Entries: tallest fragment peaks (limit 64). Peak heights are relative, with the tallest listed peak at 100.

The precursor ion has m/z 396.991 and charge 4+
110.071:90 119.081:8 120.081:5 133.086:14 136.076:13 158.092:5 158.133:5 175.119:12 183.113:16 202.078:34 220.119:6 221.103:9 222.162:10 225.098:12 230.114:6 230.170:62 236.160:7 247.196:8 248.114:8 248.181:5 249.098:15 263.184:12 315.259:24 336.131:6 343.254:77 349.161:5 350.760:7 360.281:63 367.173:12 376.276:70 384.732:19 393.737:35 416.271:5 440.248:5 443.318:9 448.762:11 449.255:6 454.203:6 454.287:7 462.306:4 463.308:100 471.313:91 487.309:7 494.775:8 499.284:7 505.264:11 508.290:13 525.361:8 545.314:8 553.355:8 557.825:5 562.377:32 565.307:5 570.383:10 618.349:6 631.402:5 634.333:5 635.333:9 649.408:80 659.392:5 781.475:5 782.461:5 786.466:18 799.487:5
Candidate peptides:
  [TMT6plex]-LQVTQHSVSK[TMT6plex] 99%
PTMs: a TMT 6/10/11-plex tag on the N-terminus and a TMT 6/10/11-plex tag on K10 | Monoisotopic mass: 1583.9401 Da | Share of listed intensity explained: 70% | Bond coverage: 8 of 9 | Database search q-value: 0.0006 | Protein: Orotate phosphoribosyltransferase (pyrE, A0A411DKJ6) | Position in protein: 214-223 | Neutral mass: 1583.935 Da | Residues the ladder does not order: T4-Q5
Fragment annotation: 376.276 [y_1 +K[TMT6plex]] | 463.308 [y_2 +S] | 562.377 [y_3 +V] | 649.408 [y_4 +S] | 786.466 [y_5 +H] | 393.737 [y_5++] | 508.290 [y_7++ +TQ] | 557.825 [y_8++ +V] | 343.254 [b_1 +[TMT6plex]-L] | 471.313 [b_2 +Q] | 570.383 [b_3 +V] | 799.487 [b_5 +TQ] | 631.402 [y_4-H2O] | 384.732 [y_5-H2O++] | 448.762 [y_6-H2O++] | 449.255 [y_6-NH3++] | 499.284 [y_7-H2O++] | 454.287 [b_2-NH3] | 553.355 [b_3-NH3] | 781.475 [b_5-H2O] | 782.461 [b_5-NH3] | 315.259 [a_1] | 443.318 [a_2] | 225.098 [int(HS)] | 230.114 [int(TQ)] | 349.161 [int(TQH-H2O)] | 367.173 [int(TQH)] | 454.203 [int(TQHS)] | 110.071 [Imm-H] | 230.170 [whole tag]

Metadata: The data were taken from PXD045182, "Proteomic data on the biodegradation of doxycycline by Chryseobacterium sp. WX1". The analysed material came from Chryseobacterium sp. P567. Sample conditions: strain: WX1; material: cells; time: 24 h; medium: doxycycline degradation medium. Protease used: trypsin. The measurements used Orbitrap Exploris 480 as the mass spectrometer and HCD for fragmentation.